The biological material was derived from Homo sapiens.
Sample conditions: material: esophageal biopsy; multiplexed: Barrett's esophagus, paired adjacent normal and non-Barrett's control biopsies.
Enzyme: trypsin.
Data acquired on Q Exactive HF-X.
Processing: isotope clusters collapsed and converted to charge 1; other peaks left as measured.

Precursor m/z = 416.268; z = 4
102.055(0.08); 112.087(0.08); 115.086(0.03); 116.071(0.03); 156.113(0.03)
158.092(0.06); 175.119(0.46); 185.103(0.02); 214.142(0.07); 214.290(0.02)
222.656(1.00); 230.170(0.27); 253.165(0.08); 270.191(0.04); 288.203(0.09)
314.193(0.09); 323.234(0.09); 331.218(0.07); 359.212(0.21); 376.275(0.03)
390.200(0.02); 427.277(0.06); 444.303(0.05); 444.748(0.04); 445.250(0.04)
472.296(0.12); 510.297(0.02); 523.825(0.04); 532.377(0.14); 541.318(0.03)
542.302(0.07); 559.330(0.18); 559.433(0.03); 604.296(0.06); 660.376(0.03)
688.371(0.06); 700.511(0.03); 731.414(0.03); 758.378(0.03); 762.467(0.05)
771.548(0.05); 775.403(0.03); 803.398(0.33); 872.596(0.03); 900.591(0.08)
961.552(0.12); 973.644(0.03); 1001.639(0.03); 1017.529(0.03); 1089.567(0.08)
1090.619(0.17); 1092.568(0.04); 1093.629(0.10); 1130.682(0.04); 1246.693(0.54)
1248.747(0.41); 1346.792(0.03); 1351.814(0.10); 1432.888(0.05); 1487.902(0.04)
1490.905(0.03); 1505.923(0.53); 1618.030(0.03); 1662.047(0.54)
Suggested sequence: (+229.16)-K(+229.16)LAETEK(+229.16)R (prob. 99%)
Chemical formula: C65[13C]12H135N16[15N]3O20
Bond coverage: 7 of 7
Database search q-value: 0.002
Organism: Homo sapiens
Neutral mass: 1661.043 Da
Peak assignments: imm E at 102.055, imm R-NH3 at 112.087, y1-NH3+ at 158.092, y1+ at 175.119, tag ion at 230.170, y7+++ at 359.212, y2+ at 532.377, a1+ at 559.433, b2+ at 700.511, y4+ at 762.467, b3+ at 771.548, a4+ at 872.596, b4+ at 900.591, a5+ at 973.644, b5+ at 1001.639, b6+ at 1130.682, parent+ at 1662.047